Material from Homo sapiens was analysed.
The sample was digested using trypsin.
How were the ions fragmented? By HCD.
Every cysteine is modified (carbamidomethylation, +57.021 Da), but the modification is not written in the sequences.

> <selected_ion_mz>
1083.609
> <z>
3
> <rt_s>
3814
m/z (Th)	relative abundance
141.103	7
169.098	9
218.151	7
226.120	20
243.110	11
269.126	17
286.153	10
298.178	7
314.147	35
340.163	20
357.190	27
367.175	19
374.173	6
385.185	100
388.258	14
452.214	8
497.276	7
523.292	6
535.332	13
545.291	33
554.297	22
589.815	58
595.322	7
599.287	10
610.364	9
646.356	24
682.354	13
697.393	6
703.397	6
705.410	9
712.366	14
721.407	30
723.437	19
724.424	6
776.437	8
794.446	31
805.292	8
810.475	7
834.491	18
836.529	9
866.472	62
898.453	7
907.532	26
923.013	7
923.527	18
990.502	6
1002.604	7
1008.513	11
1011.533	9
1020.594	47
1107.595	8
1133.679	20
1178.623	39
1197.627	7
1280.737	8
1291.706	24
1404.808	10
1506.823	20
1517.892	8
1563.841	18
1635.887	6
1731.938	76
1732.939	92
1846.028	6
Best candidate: GGGAAAPLSPGATVALLLPAGPEFLWLWFGLAK [0.99]
Modified residues: none | Share of listed intensity explained: 61%
Fragment annotation: int(AP-CO) = 141.10, int(AP) = 169.10, y2 = 218.15, int(PGA) = 226.12, b4 = 243.11, a5 = 286.15, int(PLS) = 298.18, b5 = 314.15, a6 = 357.19, b6-H2O = 367.18, int(PEF) = 374.17, b6 = 385.19, y4 = 388.26, int(PAGPE) = 452.21, int(PGATVA) = 497.28, int(PLSPGA) = 523.29, y5 = 535.33, b8 = 595.32, int(PAGPEF) = 599.29, b9 = 682.35, y6 = 721.41, y7 = 834.49, y15^2 = 866.47, y16^2 = 923.01, b13-H2O = 990.50, b13 = 1008.51, b14 = 1107.60, b15 = 1178.62, y10 = 1280.74, b16 = 1291.71, y12 = 1506.82, y13 = 1563.84, y15 = 1731.94, y15 13C = 1732.94